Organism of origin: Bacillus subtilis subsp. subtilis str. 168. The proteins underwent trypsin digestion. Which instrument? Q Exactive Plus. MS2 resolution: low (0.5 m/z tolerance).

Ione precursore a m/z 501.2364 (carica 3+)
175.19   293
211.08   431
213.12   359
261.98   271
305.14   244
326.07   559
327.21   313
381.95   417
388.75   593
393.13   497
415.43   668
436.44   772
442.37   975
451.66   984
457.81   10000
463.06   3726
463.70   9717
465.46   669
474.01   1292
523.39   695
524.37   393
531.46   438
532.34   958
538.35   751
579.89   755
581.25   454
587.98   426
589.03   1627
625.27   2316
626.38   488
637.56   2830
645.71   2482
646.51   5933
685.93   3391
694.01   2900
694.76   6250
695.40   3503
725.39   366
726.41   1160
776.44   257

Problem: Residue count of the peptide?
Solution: The peptide has 13 residues.

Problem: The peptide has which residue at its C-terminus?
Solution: Residue: arginine (R).

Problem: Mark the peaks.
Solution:
175.19 → y1
211.08 → b2
388.75 → b7^2
463.70 → y12^3
474.01 → b9-H2O^2
532.34 → y9^2
538.35 → y4
589.03 → y10^2
625.27 → y5
626.38 → y5 isotope
637.56 → y11-H2O^2
646.51 → y11^2
694.76 → y12^2
726.41 → y6
776.44 → b7

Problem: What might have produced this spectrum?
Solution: LPDIAEHTSSM[+15.9949]ER (near certain)